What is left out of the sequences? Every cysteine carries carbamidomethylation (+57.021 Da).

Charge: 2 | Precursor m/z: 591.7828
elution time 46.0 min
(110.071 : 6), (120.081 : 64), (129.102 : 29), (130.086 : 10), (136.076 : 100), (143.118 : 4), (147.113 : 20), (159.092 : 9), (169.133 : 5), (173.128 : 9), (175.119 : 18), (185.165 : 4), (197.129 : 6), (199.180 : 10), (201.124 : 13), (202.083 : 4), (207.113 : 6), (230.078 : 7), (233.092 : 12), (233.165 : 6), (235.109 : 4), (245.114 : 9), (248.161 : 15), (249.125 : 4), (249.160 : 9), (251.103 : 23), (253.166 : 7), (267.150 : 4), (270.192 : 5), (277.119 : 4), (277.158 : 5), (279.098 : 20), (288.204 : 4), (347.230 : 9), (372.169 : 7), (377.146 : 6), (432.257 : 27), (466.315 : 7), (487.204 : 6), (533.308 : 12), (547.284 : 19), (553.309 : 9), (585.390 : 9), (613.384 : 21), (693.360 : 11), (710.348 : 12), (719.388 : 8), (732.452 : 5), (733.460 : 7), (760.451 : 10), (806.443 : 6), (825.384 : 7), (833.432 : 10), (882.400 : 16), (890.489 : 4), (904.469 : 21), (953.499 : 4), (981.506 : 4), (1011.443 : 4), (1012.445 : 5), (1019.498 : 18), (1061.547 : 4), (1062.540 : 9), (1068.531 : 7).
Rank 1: YDANWWVTK (99%)
Formula: C57H75N13O15; Calculated monoisotopic mass: 1181.5506 Da; Precursor error: +0.4 ppm; Matched intensity: 41%; Bond coverage: 8 of 8; Residues the ladder does not order: none
Ion assignments:
m/z 136.076: Y immonium
m/z 129.102: y1-H2O
m/z 251.103: a2
m/z 904.469: y7
m/z 279.098: b2
m/z 147.113: y1
m/z 1019.498: y8
m/z 248.161: y2
m/z 533.308: y4
m/z 833.432: y6
m/z 130.086: y1-NH3
m/z 347.230: y3
m/z 159.092: W immonium
m/z 719.388: y5
m/z 372.169: ANW internal

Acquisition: Sample conditions: organism: Meandrina meandrites; material: coral nubbin (tissue with skeleton). Digested with trypsin. Note that the instrument was Orbitrap Fusion Lumos.